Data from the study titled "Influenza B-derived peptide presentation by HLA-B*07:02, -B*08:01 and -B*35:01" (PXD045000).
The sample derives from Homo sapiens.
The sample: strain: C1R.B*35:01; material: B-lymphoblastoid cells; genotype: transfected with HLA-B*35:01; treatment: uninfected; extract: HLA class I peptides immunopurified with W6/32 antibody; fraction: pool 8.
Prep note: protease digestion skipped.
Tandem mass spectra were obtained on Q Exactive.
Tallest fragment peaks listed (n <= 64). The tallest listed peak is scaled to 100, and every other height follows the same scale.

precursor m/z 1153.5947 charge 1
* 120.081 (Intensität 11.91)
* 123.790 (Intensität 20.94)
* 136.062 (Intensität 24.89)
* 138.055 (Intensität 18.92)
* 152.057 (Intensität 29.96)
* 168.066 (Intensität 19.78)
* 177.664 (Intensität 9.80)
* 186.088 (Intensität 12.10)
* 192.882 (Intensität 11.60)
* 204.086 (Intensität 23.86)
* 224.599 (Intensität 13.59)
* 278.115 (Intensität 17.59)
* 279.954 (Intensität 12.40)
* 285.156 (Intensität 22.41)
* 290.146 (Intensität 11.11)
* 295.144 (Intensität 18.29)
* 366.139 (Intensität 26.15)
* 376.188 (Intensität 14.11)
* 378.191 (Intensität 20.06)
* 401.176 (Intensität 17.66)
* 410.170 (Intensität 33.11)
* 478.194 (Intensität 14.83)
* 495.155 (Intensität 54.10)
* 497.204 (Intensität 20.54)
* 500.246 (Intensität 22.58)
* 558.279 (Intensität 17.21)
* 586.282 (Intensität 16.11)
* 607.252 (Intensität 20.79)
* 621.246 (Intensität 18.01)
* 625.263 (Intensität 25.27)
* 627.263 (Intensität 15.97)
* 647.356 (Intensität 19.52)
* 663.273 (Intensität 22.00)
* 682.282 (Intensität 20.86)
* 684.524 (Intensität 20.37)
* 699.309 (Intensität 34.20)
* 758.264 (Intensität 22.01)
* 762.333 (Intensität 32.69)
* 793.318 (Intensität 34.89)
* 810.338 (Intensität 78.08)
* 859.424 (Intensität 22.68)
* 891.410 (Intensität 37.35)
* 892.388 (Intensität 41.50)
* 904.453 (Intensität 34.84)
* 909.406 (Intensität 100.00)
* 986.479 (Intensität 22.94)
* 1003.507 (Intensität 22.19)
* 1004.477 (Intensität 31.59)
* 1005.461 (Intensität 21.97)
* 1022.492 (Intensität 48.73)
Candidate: FFDSQGQVLL (prob. 0.99)
Elemental formula: C54H80N12O16
Calculated mass: 1152.5815 Da
Mass error: +5.1 ppm
Matched intensity: 45%
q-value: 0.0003
Source protein: Neurofibromin (NF1, P21359)
Protein positions: 944-953
Neutral mass: 1152.587 Da
Peak assignments:
| m/z | ion |
|---|---|
| 120.081 | imm. F |
| 186.088 | int(QG) |
| 285.156 | int(GQV) |
| 295.144 | b2 |
| 401.176 | int(SQGQ) |
| 410.170 | b3 |
| 478.194 | int(FDSQ) |
| 497.204 | b4 |
| 607.252 | b5-H2O |
| 625.263 | b5 |
| 682.282 | b6 |
| 793.318 | b7-NH3 |
| 810.338 | b7 |
| 892.388 | b8-NH3 |
| 909.406 | b8 |
| 1004.477 | b9-H2O |
| 1005.461 | b9-NH3 |
| 1022.492 | b9 |